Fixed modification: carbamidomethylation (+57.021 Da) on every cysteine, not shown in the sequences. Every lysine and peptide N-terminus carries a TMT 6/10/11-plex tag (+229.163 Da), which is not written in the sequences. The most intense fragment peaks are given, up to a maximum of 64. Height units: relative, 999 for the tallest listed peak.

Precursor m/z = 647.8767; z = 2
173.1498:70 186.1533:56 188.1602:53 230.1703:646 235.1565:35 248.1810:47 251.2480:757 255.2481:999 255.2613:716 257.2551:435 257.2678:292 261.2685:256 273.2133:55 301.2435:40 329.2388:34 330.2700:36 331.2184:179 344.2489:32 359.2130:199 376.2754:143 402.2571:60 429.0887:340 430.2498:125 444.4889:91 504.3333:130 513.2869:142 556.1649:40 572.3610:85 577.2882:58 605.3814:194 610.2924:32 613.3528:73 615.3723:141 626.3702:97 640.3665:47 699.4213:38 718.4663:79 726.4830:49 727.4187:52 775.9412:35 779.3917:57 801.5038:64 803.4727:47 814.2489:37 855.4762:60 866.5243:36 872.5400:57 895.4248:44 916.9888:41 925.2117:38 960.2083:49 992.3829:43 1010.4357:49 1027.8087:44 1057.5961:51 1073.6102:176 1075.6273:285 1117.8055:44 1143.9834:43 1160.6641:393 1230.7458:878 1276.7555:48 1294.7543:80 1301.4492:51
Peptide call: EAM[Oxidation]LTQK, 0.90
Mods: oxidation on M3
Chemical formula: C50[13C]8H101N11[15N]2O17S
Precursor mass error: +1.6 ppm
Share of listed intensity explained: 24%
Bonds covered: 6 of 6
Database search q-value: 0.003
Taxon: Cyprinodon variegatus
Neutral mass: 1293.739 Da
Order taken from the database: none
Annotated peaks: 230.1703 (intact tag); 359.2130 (b1); 605.3814 (y3); 331.2184 (a1); 376.2754 (y1); 513.2869 (b3-CH4SO); 504.3333 (y2); 430.2498 (b2); 626.3702 (b4-CH4SO); 718.4663 (y4); 801.5038 (y5-CH4SO); 402.2571 (a2); 855.4762 (b6-CH4SO); 577.2882 (b3); 872.5400 (y6-CH4SO); 727.4187 (b5-CH4SO)

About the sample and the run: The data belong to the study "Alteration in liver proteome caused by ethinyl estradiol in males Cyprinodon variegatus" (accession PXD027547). This sample is of Cyprinodon variegatus origin. The sample: run type: fraction series; material: liver; sex: male; TMT mix: 5 ethinyl estradiol 100 ng/L pools and 5 solvent control (DMSO) pools; time: 7 days exposure. The proteins had been digested by trypsin. MS/MS acquired on LTQ Orbitrap Elite.